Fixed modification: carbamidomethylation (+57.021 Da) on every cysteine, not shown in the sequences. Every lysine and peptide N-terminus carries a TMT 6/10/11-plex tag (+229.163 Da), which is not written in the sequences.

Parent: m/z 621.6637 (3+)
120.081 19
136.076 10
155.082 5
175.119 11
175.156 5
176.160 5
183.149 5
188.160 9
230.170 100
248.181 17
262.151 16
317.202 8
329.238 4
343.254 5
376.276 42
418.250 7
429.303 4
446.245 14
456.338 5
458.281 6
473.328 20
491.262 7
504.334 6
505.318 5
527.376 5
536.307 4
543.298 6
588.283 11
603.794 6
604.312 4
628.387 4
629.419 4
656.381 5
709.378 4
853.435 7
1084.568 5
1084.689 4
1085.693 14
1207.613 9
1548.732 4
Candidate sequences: {"SEPIPESNEGPVK with a sodium ion in place of a proton (+21.982 Da) (unlocalised)": "good, 90%"}
Protein: Protein disulfide-isomerase A3 (Pdia3, P27773) | Taxon: Mus musculus | Neutral mass: 1861.969 Da
Ion assignments:
| m/z | ion |
|---|---|
| 230.17 | cleaved tag |
| 317.20 | b1 |
| 376.28 | y1 |
| 418.25 | a2 |
| 446.25 | b2 |
| 491.26 | y7++ |
| 543.30 | b3 |
| 604.31 | y9++ |
| 628.39 | a4 |
| 629.42 | y4 |
| 656.38 | b4 |
| 709.38 | y11++ |
| 1207.61 | y9 |

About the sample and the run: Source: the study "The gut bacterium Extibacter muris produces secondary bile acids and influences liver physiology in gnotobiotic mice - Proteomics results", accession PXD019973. The biological material was derived from Mus musculus. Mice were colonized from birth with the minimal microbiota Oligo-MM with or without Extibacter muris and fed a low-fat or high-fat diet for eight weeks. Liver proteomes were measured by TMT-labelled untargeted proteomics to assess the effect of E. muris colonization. Proteins were digested with trypsin. The mass spectrometer used for acquisition was Q Exactive HF.